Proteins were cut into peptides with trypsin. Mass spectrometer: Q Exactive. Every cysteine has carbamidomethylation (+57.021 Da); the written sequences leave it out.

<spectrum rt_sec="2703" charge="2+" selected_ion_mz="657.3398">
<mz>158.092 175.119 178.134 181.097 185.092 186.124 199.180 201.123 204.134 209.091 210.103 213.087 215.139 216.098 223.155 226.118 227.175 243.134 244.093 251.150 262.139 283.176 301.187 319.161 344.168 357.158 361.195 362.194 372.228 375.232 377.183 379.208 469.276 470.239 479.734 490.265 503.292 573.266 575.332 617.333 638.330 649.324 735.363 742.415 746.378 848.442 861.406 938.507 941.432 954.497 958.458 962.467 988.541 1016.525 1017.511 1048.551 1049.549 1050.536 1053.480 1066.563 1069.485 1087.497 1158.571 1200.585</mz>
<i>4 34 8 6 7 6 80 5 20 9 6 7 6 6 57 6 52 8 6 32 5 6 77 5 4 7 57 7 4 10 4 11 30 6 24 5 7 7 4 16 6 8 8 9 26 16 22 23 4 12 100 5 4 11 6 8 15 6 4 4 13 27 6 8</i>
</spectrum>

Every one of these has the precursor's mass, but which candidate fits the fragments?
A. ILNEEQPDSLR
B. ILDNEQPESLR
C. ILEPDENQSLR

C: ILEPDENQSLR. b and y ion matches: 6 for A, 5 for B and 11 for C.

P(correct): 99%
Peak annotations: y8 = 958.458, a2 = 199.180, b2 = 227.175, y1 = 175.119, y9 = 1087.497, y6 = 746.378, y8²⁺ = 479.734, y7 = 861.406, y5 = 617.333, y9-H2O = 1069.485, y3 = 375.232, y10 = 1200.585, internal LE = 243.134, internal PD = 213.087, internal PD-CO = 185.092, y4 = 503.292, internal LE-CO = 215.139, internal EN = 244.093, internal QS = 216.098, internal SL = 201.123, y8-NH3 = 941.432, y1-NH3 = 158.092